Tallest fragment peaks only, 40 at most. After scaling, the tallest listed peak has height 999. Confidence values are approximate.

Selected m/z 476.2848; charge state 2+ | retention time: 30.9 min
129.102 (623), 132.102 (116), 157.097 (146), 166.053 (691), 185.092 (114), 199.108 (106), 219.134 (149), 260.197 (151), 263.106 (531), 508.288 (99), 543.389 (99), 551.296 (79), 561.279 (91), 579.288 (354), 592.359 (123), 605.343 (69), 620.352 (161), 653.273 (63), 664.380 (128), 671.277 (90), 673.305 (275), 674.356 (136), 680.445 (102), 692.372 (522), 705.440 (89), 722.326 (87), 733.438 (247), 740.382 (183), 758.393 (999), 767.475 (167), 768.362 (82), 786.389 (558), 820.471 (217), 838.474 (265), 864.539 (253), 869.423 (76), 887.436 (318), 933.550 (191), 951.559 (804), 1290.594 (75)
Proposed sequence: SPSHGLLKL (0.99)
Modified residues: none; Calculated mass: 950.5549 Da; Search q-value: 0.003; From protein: Deubiquitinating protein VCPIP1 (VCPIP1, Q96JH7); Protein's organism: Homo sapiens; Precursor neutral mass: 950.555 Da
Assigned peaks: precursor (951.559), b7 (692.372), b6 (579.288), y8 (864.539), b8 (820.471), y7 (767.475), y2 (260.197), a2 (157.097), b7-H2O (674.356), a7 (664.380), y1 (132.102), b2 (185.092), y6 (680.445), y5 (543.389), b6-H2O (561.279), a6 (551.296), int(PSHGLL) (605.343)

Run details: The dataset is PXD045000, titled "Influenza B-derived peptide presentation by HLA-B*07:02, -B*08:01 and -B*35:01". Taxon: Homo sapiens. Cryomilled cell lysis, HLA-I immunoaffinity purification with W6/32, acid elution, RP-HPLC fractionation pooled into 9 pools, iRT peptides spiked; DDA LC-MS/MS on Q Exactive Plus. Sample details: strain: C1R.B*07:02; material: B-lymphoblastoid cells; genotype: transfected with HLA-B*07:02; treatment: uninfected; extract: HLA class I peptides immunopurified with W6/32 antibody; fraction: pool 9. The peptides under study were measured in the absence of a protease digestion step.